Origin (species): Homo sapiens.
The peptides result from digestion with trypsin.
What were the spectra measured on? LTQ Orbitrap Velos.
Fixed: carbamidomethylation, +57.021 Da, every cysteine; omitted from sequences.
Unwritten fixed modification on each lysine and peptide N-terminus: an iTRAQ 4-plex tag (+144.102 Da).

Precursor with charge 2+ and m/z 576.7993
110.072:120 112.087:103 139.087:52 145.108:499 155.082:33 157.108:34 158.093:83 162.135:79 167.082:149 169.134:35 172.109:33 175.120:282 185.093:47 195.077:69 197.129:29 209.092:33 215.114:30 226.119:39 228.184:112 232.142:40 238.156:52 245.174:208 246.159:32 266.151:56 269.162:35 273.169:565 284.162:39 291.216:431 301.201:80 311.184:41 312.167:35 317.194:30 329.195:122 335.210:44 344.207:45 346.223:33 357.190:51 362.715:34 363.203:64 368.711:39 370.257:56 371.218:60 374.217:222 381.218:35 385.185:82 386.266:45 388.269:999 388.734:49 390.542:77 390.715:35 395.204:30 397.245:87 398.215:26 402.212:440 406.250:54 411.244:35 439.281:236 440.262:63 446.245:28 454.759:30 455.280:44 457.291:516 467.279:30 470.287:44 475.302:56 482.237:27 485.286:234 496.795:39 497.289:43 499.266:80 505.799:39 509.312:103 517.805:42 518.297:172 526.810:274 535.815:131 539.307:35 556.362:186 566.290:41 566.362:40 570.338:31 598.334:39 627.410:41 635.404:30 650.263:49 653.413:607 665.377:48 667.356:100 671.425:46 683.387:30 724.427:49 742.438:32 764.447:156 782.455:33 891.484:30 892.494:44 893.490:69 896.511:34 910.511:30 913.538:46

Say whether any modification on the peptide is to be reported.
Yes, the peptide has phosphorylation on S5.

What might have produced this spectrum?
QEPVS[Phospho]PK [99%]

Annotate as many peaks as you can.
291.216 y1, 388.269 y2, 273.169 b1, 402.212 b2, 499.266 b3, 598.334 b4, 370.257 y2-H2O, 457.291 y3-H3PO4, 556.362 y4-H3PO4, 653.413 y5-H3PO4, 782.455 y6-H3PO4, 385.185 b2-NH3, 482.237 b3-NH3, 667.356 b5-H3PO4, 245.174 a1, 374.217 a2, 570.338 a4, 169.134 internal-PV-CO, 197.129 internal-PV, 145.108 whole tag

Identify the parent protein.
Nuclear receptor coactivator 2 (NCOA2, Q15596), residues 732 to 738.

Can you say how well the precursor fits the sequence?
With a calculated m/z of 576.7988, the error comes to +0.8 ppm.